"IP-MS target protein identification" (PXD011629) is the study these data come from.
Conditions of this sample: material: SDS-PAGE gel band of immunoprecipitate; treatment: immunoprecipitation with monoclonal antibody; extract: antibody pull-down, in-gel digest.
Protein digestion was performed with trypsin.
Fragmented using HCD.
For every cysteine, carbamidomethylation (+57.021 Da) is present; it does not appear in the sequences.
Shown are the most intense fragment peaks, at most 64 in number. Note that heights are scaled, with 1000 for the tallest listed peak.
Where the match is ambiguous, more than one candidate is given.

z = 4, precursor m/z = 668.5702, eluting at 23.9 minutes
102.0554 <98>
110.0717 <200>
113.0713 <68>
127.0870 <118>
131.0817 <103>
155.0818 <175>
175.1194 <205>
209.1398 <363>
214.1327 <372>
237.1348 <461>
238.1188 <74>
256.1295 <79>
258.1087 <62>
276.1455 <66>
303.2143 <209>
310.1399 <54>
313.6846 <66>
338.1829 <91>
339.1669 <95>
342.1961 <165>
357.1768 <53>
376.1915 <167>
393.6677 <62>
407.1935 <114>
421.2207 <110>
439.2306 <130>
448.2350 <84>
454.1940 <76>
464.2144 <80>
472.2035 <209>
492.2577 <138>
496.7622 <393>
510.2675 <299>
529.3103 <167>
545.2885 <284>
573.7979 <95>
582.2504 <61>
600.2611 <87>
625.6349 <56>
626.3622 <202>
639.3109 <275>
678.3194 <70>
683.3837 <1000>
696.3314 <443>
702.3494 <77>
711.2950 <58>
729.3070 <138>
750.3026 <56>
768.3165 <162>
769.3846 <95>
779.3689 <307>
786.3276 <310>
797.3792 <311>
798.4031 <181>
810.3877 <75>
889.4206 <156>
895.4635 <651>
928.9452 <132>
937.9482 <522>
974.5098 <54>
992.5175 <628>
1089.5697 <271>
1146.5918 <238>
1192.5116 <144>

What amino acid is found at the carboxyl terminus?
R, arginine.

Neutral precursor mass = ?
The expression (m/z − 1.00728) × 4 evaluates to 2670.252 Da.

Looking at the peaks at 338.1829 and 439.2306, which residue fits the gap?
Measured gap 101.0477 versus residue mass 101.0477: a match to threonine (T).

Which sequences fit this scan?
HVTTAEGTPGTTDQEGPPPDGPPEKR [near certain, 99%]

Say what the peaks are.
| m/z | ion |
|---|---|
| 175.1194 | y1 |
| 303.2143 | y2 |
| 529.3103 | y4 |
| 626.3622 | y5 |
| 313.6846 | y5(2+) |
| 683.3837 | y6 |
| 342.1961 | y6(2+) |
| 895.4635 | y8 |
| 448.2350 | y8(2+) |
| 992.5175 | y9 |
| 496.7622 | y9(2+) |
| 1089.5697 | y10 |
| 545.2885 | y10(2+) |
| 1146.5918 | y11 |
| 573.7979 | y11(2+) |
| 702.3494 | y13(2+) |
| 810.3877 | y15(2+) |
| 889.4206 | y17(2+) |
| 937.9482 | y18(2+) |
| 625.6349 | y18(3+) |
| 678.3194 | y20(3+) |
| 237.1348 | b2 |
| 338.1829 | b3 |
| 439.2306 | b4 |
| 510.2675 | b5 |
| 639.3109 | b6 |
| 696.3314 | b7 |
| 797.3792 | b8 |
| 974.5098 | y9-18 |
| 928.9452 | y18-18(2+) |
| 421.2207 | b4-18 |
| 492.2577 | b5-18 |
| 779.3689 | b8-18 |
| 209.1398 | a2 |
| 769.3846 | a8 |
| 127.0870 | int(PG-28) |
| 155.0818 | int(PG) |
| 238.1188 | int(GTP-18) |
| 256.1295 | int(GTP) |
| 258.1087 | int(QE) |
| 310.1399 | int(PPD) |
| 357.1768 | int(TPGT) |
| 407.1935 | int(PPPD) |
| 464.2144 | int(PPPDG) |
| 472.2035 | int(PGTTD) |
| 600.2611 | int(PGTTDQ) |
| 102.0554 | imm. E |
| 110.0717 | imm. H |